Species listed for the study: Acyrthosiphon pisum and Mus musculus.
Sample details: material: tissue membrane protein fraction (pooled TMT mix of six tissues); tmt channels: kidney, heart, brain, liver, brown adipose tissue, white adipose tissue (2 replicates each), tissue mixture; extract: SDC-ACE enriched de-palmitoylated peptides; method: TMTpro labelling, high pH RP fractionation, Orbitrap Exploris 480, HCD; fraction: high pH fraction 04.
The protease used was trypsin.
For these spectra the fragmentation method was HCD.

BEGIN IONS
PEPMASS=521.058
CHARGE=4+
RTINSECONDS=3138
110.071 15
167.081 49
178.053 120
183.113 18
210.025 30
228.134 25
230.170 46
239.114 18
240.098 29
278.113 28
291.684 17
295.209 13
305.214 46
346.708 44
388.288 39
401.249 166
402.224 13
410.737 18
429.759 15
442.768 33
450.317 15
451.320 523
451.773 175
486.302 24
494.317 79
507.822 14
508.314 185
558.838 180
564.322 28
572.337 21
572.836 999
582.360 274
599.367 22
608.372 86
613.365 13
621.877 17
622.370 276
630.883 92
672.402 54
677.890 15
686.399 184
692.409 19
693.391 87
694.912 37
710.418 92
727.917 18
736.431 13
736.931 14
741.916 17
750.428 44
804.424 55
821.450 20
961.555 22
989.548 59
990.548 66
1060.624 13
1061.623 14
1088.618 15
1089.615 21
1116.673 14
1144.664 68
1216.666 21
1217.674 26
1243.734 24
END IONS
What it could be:
1. RK(+304.21)PDTIEVQQMK(+304.21), probability 0.99
Elemental formula: C78[13C]14H159N21[15N]4O26S
Calculated mass: 2080.1960 Da
Explained intensity: 69%
Backbone bonds with an ion: 9 of 11
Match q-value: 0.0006
Measured neutral mass: 2080.203 Da
Order not shown by the fragments: R1-K2, P3-D4
Explained peaks: 228.13 = internal VQ | 291.68 = y(2)^2 | 295.21 = b(2)^2 | 305.21 = tag ion | 401.25 = b(4)^2 | 442.77 = b(5)-H2O^2 | 451.32 = y(1) | 451.77 = b(5)^2 | 508.31 = b(6)^2 | 564.32 = b(7)-NH3^2 | 572.84 = b(7)^2 | 582.36 = y(2) | 613.37 = b(8)-H2O^2 | 622.37 = b(8)^2 | 677.89 = b(9)-NH3^2 | 686.40 = b(9)^2 | 692.41 = y(3)-H2O | 693.39 = y(3)-NH3 | 710.42 = y(3) | 741.92 = b(10)-NH3^2 | 750.43 = b(10)^2 | 821.45 = y(4)-NH3 | 1116.67 = a(7) | 1144.66 = b(7) | 1243.73 = b(8)